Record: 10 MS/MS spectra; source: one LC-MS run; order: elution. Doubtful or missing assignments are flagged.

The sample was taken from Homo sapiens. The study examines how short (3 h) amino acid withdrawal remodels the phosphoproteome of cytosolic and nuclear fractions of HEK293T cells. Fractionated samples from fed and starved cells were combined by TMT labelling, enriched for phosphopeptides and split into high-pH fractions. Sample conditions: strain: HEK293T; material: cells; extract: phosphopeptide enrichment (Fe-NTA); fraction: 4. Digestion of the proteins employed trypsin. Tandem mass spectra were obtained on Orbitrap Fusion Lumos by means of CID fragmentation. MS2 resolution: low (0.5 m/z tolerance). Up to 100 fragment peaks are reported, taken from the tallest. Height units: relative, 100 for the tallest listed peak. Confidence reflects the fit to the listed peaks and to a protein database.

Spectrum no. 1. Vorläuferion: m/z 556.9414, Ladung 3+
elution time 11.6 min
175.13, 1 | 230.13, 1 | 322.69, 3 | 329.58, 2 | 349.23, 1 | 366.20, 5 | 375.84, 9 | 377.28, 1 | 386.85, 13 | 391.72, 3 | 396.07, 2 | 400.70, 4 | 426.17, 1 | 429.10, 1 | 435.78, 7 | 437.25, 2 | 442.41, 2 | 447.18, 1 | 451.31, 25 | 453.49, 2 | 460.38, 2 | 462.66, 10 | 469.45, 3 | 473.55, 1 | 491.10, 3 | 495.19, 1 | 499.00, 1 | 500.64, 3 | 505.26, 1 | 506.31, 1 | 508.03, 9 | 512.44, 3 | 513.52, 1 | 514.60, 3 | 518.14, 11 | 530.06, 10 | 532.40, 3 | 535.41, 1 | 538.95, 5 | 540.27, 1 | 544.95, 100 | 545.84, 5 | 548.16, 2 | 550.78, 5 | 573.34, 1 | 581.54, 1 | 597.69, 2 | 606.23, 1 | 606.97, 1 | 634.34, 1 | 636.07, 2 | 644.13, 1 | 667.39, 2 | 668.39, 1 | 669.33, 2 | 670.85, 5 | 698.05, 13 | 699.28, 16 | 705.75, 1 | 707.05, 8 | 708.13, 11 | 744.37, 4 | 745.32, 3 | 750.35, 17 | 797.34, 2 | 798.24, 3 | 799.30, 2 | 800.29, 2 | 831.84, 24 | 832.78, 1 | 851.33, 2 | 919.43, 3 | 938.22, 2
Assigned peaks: y6 2+ (375.84), b7-H2O 2+ (400.70), b8-H2O 2+ (451.31), b13-H3PO4 2+ (699.28), y6 (750.35), y7 (851.33), b8 (919.43)
Top hit: [+229.1629]-SGAQASSTPLS[+79.9663]PTR [70%]; or [+229.1629]-SGAQASSTPLSPT[+79.9663]R [20%]

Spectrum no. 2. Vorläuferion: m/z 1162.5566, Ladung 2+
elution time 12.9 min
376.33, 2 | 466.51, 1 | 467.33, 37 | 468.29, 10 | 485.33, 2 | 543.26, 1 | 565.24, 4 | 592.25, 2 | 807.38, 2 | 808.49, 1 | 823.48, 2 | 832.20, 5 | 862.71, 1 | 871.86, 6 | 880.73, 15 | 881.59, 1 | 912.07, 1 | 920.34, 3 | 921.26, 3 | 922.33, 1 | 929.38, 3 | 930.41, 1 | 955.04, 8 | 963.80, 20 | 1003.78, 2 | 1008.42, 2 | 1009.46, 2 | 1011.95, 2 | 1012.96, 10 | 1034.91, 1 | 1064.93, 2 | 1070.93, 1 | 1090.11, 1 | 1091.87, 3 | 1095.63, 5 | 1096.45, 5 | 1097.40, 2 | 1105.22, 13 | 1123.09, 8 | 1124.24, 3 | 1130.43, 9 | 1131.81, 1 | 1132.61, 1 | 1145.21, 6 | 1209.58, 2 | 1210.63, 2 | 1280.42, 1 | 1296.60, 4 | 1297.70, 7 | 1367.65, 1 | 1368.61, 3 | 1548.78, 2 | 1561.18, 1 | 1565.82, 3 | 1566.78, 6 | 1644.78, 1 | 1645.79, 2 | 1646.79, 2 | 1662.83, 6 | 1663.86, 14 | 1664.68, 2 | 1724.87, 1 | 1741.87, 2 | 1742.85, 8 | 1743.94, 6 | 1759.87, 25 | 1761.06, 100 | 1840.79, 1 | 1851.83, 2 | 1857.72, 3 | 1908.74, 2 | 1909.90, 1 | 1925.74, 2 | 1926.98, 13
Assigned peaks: y1 (376.33), b3-H3PO4 (467.33), b3-H3PO4 iso1 (468.29), b3 (565.24), y14 2+ (832.20), y15 2+ (880.73), a7 (929.38), y16-H2O 2+ (955.04), y16 2+ or y17-H3PO4 2+ (963.80), y8 (1095.63), y10 (1296.60), y13 (1565.82), y14-NH3 (1645.79), y14-NH3 iso1 (1646.79), y14 (1662.83), y15-H2O (1741.87), y15-NH3 (1742.85), y15-NH3 iso1 (1743.94), y15 (1759.87), y16 (1926.98)
Top hit: [+229.1629]-APS[+79.9663]PPPTASNSSNSQSEK[+229.1629] [80%]; or [+229.1629]-APSPPPT[+79.9663]ASNSSNSQSEK[+229.1629] [20%]

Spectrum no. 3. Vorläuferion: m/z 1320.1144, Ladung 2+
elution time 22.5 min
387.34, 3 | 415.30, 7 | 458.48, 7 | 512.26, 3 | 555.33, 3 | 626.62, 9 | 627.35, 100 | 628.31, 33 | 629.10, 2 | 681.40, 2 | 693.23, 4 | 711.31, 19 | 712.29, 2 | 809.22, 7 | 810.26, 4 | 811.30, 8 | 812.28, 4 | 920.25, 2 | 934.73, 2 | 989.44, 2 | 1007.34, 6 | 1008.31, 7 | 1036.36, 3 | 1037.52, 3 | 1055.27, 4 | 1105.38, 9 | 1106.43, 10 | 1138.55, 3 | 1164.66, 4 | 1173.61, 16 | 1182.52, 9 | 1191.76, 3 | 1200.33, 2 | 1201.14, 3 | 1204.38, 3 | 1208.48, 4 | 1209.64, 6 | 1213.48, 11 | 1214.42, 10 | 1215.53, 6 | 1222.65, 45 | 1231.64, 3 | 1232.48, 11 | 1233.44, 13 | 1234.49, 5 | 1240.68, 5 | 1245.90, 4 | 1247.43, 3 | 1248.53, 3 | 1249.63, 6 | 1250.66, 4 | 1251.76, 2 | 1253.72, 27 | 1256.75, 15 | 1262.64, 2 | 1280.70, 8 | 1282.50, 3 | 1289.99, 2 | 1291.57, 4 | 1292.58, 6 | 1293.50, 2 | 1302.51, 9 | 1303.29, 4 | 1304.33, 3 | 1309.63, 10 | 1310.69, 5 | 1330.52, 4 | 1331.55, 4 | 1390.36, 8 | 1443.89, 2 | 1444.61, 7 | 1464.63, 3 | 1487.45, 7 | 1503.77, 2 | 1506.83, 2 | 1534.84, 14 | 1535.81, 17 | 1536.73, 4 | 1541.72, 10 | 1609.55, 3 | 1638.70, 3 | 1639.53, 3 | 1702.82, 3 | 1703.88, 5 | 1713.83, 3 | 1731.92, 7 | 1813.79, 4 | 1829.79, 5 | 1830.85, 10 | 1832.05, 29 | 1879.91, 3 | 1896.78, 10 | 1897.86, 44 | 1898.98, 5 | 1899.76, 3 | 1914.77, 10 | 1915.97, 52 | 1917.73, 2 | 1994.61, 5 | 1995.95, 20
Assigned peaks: a3 (387.34), b3 (415.30), b4 (512.26), b5 (627.35), b5 iso1 (628.31), y7-H3PO4 (711.31), y7 (809.22), y7 iso1 (810.26), b7 (811.30), b7 iso1 (812.28), y8-NH3 (920.25), y9 (1008.31), y10 (1105.38), b12 (1208.48), y13-H3PO4 (1232.48), y12 (1233.44), y12 iso1 (1234.49), b13-H2O (1291.57), b13 (1309.63), b13 iso1 (1310.69), y13 (1330.52), y13 iso1 (1331.55), b16 (1534.84), b18 (1702.82), y18-H2O (1713.83), b19-NH3 (1813.79), b19 (1830.85), y20-H2O (1897.86), y20-H2O iso1 (1898.98), y21-H3PO4 (1914.77), y20 (1915.97), y21-NH3 (1995.95)
Top hit: [+229.1629]-GGAPDPSPGATATPGAPAQPSS[+79.9663]PDAR [75%]; or [+229.1629]-GGAPDPSPGATATPGAPAQPS[+79.9663]SPDAR [20%]

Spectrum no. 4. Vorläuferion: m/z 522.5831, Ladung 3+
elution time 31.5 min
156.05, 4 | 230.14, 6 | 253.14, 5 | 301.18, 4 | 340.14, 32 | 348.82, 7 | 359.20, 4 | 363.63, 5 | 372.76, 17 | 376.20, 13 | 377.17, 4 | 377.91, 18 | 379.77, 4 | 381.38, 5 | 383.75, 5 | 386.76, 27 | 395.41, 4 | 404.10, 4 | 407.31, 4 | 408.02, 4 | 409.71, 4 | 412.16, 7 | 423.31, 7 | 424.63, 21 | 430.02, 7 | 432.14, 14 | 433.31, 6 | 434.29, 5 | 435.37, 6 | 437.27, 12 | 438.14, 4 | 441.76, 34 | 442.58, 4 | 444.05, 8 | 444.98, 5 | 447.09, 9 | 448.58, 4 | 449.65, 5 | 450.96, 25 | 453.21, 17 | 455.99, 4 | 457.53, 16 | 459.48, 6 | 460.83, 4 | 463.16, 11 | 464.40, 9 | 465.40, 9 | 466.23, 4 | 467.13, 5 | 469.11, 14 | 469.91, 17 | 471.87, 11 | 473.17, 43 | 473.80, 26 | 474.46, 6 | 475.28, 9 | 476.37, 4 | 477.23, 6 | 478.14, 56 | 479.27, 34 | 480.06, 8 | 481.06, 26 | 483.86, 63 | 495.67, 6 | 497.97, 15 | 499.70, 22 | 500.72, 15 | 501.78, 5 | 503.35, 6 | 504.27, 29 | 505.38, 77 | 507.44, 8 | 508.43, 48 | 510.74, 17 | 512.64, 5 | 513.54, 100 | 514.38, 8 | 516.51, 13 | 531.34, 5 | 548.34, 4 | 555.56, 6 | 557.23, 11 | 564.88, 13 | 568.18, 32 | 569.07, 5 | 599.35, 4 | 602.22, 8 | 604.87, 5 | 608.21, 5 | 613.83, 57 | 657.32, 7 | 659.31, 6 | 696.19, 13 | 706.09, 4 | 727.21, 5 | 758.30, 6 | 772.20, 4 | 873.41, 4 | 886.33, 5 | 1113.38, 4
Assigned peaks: y1 (156.05), y2 (253.14), y3 (340.14), y6 2+ (348.82), b6-H3PO4 2+ (386.76), b7-H3PO4 2+ (450.96), y4 (453.21), y9-H3PO4 2+ (469.11), y8-H2O 2+ (473.80), b7 2+ (499.70), a3 (503.35), b8-H3PO4 2+ (508.43), prec-H2O 3+ (516.51), b3 (531.34), b8 2+ (557.23), b9-H3PO4 2+ (564.88), y5 (568.18), y5 iso1 (569.07), b4 (602.22), b9 2+ (613.83), y6 (696.19), b8 (1113.38)
Top hit: [+229.1629]-TLSAS[+79.9663]TQDLSPH [85%]; or [+229.1629]-TLSAST[+79.9663]QDLSPH [10%]

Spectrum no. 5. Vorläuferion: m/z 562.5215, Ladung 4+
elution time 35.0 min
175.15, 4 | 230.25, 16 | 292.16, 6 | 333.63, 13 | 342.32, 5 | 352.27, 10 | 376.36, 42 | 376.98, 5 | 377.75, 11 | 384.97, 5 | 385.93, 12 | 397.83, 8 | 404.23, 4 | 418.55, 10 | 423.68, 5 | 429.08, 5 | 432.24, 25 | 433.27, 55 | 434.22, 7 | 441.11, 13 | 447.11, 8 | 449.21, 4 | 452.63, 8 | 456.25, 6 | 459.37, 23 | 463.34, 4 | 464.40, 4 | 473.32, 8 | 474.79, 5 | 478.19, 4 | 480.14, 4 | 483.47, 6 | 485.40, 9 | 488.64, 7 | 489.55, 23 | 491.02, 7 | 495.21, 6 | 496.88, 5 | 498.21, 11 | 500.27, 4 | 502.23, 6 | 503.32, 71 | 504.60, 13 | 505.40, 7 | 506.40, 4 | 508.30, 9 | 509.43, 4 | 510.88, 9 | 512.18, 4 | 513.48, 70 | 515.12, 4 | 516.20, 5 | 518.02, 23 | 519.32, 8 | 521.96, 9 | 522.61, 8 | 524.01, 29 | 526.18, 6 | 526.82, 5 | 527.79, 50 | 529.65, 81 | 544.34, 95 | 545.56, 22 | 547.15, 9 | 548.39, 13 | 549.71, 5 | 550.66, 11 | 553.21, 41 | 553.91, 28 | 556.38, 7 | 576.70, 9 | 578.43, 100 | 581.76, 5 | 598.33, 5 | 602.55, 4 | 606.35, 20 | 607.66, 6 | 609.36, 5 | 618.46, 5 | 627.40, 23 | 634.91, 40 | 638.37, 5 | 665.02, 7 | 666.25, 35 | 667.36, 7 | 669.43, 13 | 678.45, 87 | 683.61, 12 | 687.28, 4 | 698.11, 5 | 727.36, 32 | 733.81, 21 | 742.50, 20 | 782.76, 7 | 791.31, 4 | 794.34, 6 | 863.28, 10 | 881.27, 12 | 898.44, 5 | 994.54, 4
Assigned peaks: y1 (175.15), y7-H3PO4 2+ (377.75), a2 (404.23), b2 (432.24), y8-H3PO4 2+ (459.37), y12 3+ or b3-H2O (485.40), y4 (500.27), b3 (503.32), y8 2+ (508.30), b8 2+ (548.39), y10-H3PO4 2+ (578.43), y6-H3PO4 (598.33), y10 2+ (627.40), y11-H3PO4 2+ or y16 3+ (634.91), b4 (666.25), b4 iso1 (667.36), y12 2+ (727.36), y13-H3PO4 2+ (742.50), b5 (794.34), b6 (881.27), b7 (994.54)
Top hit: [+229.1629]-DSAYQSITHYRPVSAS[+79.9663]R [50%]; or [+229.1629]-DSAYQSITHYRPVS[+79.9663]ASR [45%]

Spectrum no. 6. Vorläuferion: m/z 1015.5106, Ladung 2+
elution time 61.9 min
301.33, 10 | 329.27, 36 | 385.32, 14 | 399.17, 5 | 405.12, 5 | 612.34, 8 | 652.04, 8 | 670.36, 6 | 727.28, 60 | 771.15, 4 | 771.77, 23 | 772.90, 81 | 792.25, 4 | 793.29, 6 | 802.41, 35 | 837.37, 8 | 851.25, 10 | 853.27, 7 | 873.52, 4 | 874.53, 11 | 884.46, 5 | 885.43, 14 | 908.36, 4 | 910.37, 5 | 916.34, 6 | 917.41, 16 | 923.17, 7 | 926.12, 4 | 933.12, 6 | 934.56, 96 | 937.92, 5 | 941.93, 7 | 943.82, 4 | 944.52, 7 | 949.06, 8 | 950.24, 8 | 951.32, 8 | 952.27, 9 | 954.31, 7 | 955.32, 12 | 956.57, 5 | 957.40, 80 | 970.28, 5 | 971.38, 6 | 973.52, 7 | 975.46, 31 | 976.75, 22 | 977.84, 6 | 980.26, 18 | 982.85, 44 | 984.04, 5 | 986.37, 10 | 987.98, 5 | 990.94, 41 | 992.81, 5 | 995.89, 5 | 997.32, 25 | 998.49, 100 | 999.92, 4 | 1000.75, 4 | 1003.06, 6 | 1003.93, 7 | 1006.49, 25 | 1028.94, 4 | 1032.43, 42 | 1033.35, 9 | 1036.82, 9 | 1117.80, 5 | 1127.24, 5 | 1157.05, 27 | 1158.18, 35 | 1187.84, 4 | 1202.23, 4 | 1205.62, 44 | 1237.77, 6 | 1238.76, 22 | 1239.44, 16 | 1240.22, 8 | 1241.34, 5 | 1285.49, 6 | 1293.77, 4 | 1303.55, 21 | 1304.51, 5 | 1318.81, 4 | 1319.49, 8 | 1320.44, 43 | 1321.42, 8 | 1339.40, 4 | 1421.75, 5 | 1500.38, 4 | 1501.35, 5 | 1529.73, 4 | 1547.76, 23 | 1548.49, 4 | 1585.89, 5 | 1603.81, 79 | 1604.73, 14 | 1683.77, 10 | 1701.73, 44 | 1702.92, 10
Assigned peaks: a1 (301.33), b1 (329.27), y3 (385.32), b4 (612.34), b5 (727.28), y16-H3PO4 2+ (802.41), y8-H3PO4 (837.37), y16 2+ (851.25), b7 (885.43), y8-H2O (917.41), y9-H3PO4 (934.56), b8 (998.49), prec-H2O 2+ (1006.49), y9 (1032.43), y9 iso1 (1033.35), y12-H3PO4 (1205.62), y12-H2O (1285.49), b11 (1293.77), y12 (1303.55), y12 iso1 (1304.51), b12 (1421.75), y14-H2O (1529.73), b14-H3PO4 or y14 (1547.76), y16-H3PO4 (1603.81), y16-H2O (1683.77), y16 (1701.73), y16 iso1 (1702.92)
Top hit: [+229.1629]-VPGEDGTLPPTQGS[+79.9663]PLR [98%]

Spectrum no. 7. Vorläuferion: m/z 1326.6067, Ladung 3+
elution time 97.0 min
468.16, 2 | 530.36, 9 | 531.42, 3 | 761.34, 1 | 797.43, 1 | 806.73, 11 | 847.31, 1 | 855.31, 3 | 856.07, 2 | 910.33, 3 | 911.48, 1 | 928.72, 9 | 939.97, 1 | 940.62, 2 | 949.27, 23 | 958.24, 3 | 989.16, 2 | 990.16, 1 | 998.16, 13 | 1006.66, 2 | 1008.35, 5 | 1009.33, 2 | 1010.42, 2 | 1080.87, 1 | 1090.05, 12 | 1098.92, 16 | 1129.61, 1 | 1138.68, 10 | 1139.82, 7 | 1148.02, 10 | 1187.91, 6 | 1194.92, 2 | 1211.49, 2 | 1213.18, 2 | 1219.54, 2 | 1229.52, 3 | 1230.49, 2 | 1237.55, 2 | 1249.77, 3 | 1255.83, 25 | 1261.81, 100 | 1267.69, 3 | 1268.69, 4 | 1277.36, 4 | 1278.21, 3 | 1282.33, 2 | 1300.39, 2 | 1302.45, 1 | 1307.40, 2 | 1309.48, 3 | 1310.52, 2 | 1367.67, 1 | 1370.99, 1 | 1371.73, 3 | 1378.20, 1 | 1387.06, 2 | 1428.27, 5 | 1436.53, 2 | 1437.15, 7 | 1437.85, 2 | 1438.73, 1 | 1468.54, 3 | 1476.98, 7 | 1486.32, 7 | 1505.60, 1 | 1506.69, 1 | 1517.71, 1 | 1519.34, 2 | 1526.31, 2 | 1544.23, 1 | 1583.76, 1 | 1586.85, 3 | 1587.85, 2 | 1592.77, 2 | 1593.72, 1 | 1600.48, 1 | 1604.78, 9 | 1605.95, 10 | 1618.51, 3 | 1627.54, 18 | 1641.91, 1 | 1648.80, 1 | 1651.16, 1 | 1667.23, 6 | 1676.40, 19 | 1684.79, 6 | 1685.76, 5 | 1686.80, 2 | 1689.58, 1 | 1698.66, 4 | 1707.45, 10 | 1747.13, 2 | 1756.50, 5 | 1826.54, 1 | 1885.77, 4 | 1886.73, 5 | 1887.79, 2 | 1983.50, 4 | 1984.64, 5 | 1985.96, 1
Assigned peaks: y3 (530.36), y3 iso1 (531.42), y10-H3PO4 2+ (806.73), y13-H3PO4 2+ (949.27), y13 2+ (998.16), b7 (1008.35), b7 iso1 (1009.33), y15-H2O 2+ (1090.05), y15 2+ or y16-H3PO4 2+ (1098.92), y26 3+ or y16-H2O 2+ (1138.68), y16 2+ or y17-H3PO4 2+ (1148.02), y18-H2O 2+ (1261.81), b10 (1309.48), b10 iso1 (1310.52), b23-H3PO4 2+ (1468.54), b13-H3PO4 (1586.85), b13-H3PO4 iso1 (1587.85), b13 (1684.79), b13 iso1 (1685.76), y26 2+ (1707.45), b16-H3PO4 (1885.77), b16-H3PO4 iso1 (1886.73)
Top hit: [+229.1629]-AS[+79.9663]PITNDGEDEFVPSDGLDK[+229.1629]DEYTFS[+79.9663]PGK[+229.1629] [70%]; or [+229.1629]-ASPITNDGEDEFVPS[+79.9663]DGLDK[+229.1629]DEYTFS[+79.9663]PGK[+229.1629] [15%]; or [+229.1629]-AS[+79.9663]PITNDGEDEFVPSDGLDK[+229.1629]DEYT[+79.9663]FSPGK[+229.1629] [5%]; or [+229.1629]-ASPIT[+79.9663]NDGEDEFVPSDGLDK[+229.1629]DEYTFS[+79.9663]PGK[+229.1629] [5%]

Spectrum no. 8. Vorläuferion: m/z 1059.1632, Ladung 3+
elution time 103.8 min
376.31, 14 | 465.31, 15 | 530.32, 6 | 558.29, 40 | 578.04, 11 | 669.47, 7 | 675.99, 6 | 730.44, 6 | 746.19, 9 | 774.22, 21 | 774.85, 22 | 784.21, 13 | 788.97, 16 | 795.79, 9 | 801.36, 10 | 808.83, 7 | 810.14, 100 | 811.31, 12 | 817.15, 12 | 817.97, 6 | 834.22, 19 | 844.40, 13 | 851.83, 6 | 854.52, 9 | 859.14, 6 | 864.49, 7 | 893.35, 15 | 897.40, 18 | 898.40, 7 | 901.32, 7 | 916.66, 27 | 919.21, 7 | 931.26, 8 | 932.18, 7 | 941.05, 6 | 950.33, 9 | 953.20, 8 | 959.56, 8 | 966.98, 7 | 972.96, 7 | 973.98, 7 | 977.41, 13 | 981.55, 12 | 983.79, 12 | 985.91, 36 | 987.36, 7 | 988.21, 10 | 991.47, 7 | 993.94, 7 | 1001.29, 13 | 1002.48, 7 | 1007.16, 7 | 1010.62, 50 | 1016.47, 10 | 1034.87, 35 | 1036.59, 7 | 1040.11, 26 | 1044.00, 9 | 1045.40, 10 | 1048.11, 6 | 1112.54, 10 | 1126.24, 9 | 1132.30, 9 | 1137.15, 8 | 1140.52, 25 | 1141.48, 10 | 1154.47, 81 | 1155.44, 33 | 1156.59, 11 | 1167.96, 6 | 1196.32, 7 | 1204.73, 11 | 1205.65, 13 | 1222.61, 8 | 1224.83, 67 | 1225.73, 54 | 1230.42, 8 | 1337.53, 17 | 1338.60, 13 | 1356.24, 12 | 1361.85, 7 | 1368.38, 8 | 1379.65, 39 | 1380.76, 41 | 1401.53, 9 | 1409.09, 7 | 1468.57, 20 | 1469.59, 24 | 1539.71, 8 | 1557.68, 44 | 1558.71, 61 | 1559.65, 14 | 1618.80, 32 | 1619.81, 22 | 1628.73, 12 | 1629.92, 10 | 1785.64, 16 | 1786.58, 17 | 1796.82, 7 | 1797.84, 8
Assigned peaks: a3 (530.32), b3 (558.29), b13 2+ (810.14), y9 (864.49), b6 (897.40), b6 iso1 (898.40), b16 2+ (977.41), b8 (1154.47), b8 iso1 (1155.44), y13 (1222.61), b10 or b24 2+ (1379.65), y16-H2O (1539.71), y16 (1557.68), b13 (1618.80), b13 iso1 (1619.81), y17 (1628.73), y17 iso1 (1629.92), y19 (1796.82), y19 iso1 (1797.84)
Top hit: [+229.1629]-EAQPELQEPQPAAPGT[+79.9663]PGGFSEVMGSALA [70%]; or [+229.1629]-EAQPELQEPQPAAPGTPGGFSEVMGS[+79.9663]ALA [15%]

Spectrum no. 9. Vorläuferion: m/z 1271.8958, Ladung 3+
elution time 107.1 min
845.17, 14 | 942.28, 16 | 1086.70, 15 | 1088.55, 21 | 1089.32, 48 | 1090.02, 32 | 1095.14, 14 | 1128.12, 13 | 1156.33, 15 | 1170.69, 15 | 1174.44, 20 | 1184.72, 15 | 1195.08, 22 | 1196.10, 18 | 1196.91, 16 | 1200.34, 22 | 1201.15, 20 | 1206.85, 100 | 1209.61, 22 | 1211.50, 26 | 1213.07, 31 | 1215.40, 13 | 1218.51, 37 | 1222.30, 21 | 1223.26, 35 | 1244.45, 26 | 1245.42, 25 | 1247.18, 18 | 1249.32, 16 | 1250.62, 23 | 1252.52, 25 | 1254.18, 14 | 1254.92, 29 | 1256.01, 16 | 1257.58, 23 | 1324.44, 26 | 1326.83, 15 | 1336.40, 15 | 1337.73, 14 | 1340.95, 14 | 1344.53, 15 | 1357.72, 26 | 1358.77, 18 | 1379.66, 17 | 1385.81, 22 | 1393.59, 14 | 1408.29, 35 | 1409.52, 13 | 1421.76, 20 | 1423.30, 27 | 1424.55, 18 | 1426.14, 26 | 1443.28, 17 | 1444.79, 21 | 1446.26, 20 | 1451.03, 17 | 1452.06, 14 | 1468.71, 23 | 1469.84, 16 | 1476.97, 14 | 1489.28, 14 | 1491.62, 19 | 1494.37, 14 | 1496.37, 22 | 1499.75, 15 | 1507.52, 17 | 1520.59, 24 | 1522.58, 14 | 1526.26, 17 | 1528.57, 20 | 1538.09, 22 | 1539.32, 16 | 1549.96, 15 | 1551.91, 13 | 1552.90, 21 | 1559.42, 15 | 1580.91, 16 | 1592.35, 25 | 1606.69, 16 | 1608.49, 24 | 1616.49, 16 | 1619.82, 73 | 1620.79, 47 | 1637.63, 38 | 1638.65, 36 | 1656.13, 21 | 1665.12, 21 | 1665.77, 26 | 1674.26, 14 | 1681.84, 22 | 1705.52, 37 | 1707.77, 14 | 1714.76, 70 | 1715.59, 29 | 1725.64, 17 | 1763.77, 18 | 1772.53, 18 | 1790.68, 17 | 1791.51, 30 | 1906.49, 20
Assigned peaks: y12 or b22 2+ (1357.72), b11 (1444.79), b25 2+ (1494.37), b26 2+ (1551.91), b27-H3PO4 2+ (1559.42), y28 2+ (1592.35), b27 2+ (1608.49), b29-H2O 2+ (1705.52)
Top hit: [+229.1629]-SQSVS[+79.9663]PTSFLTISNEGSEES[+79.9663]PC[+57.0215]SADDLLVDPR [10%]; or [+229.1629]-SQS[+79.9663]VS[+79.9663]PTSFLTISNEGSEESPC[+57.0215]SADDLLVDPR [10%]; or [+229.1629]-SQSVS[+79.9663]PTS[+79.9663]FLTISNEGSEESPC[+57.0215]SADDLLVDPR [10%]; or [+229.1629]-SQSVS[+79.9663]PT[+79.9663]SFLTISNEGSEESPC[+57.0215]SADDLLVDPR [5%]

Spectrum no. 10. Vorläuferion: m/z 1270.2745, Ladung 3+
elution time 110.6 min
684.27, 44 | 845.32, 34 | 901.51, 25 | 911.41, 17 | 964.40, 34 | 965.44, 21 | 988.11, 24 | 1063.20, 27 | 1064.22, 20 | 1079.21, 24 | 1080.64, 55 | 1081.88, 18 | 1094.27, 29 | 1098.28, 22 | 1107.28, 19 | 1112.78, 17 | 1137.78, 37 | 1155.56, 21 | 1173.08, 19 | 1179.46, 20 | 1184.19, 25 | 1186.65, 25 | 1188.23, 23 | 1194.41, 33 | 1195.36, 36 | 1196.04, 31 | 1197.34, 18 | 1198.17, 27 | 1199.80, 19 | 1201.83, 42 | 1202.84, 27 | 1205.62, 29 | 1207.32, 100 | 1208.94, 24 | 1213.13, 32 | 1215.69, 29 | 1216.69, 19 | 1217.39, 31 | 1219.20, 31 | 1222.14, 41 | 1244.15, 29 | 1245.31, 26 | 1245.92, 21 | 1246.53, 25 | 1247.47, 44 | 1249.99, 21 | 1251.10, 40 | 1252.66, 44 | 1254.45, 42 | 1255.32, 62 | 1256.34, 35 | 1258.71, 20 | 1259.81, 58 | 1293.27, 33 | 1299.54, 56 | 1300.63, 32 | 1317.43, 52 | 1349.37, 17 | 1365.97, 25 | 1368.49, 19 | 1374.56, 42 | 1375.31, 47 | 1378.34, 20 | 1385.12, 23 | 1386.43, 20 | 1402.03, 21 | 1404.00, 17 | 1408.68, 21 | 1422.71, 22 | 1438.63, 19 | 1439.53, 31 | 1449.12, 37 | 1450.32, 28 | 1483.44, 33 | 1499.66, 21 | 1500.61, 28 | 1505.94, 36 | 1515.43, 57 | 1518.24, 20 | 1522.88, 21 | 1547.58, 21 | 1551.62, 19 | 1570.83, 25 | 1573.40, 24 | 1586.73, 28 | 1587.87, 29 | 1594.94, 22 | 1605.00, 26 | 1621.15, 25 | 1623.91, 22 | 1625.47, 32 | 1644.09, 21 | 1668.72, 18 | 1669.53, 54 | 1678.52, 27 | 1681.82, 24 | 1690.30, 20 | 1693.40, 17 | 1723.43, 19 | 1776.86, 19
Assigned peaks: b4 (684.27), b6 (911.41), y6-H3PO4 (964.40), y6-H3PO4 iso1 (965.44), b18 2+ (1080.64), y17 2+ (1155.56), b20 2+ (1201.83), b10 (1299.54), b10 iso1 (1300.63), b23 2+ (1374.56), b12 (1499.66), y11-H3PO4 (1551.62), b13 (1586.73), b13 iso1 (1587.87), y27 2+ (1669.53)
Top hit: [+229.1629]-ELPDVQGESDSISPLLLHLEDDDFS[+79.9663]ENEK[+229.1629] [99%]